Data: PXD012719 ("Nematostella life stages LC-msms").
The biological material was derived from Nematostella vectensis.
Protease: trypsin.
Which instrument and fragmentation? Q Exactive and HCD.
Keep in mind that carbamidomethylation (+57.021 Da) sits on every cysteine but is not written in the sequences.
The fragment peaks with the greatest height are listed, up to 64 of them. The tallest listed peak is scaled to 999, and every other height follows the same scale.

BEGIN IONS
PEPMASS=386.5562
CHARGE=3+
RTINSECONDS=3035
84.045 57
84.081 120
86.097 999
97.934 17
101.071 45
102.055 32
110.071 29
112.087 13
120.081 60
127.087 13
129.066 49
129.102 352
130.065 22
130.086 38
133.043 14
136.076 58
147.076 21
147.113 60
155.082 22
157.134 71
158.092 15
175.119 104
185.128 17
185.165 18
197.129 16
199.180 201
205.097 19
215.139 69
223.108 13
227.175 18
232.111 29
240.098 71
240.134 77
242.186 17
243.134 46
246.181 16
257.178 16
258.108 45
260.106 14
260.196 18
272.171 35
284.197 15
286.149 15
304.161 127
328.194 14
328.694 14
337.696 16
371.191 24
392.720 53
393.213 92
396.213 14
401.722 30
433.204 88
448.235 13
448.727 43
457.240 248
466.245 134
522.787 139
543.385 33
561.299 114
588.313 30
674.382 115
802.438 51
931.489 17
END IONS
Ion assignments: 84.045 [E-H2O immonium], 84.081 [K-NH3 immonium], 86.097 [L/I immonium], 101.071 [Q immonium], 102.055 [E immonium], 112.087 [R-NH3 immonium], 158.092 [y1-NH3], 175.119 [y1], 199.180 [a2], 215.139 [int(IE-CO)], 227.175 [b2], 240.098 [int(EQ-H2O)], 242.186 [int(LK)], 243.134 [int(IE)], 258.108 [int(EQ)], 286.149 [y2-H2O], 304.161 [y2], 337.696 [y5++], 371.191 [int(IEQ)], 392.720 [y6-H2O++], 393.213 [y6-NH3++], 401.722 [y6++], 433.204 [y3], 457.240 [y7-H2O++], 466.245 [y7++], 522.787 [y8++], 561.299 [y4], 674.382 [y5], 802.438 [y6], 931.489 [y7]
Leading candidate: LIEQLKEER
Probability correct: 0.99
PTMs: none | Theoretical neutral mass: 1156.6452 Da | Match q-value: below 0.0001 | Protein: Luc7-like protein 3 (NEMVEDRAFT_v1g137810, A7SYE8) | Residues: 153-161 | Organism: Nematostella vectensis | Precursor neutral mass: 1156.647 Da | Order not shown by the fragments: none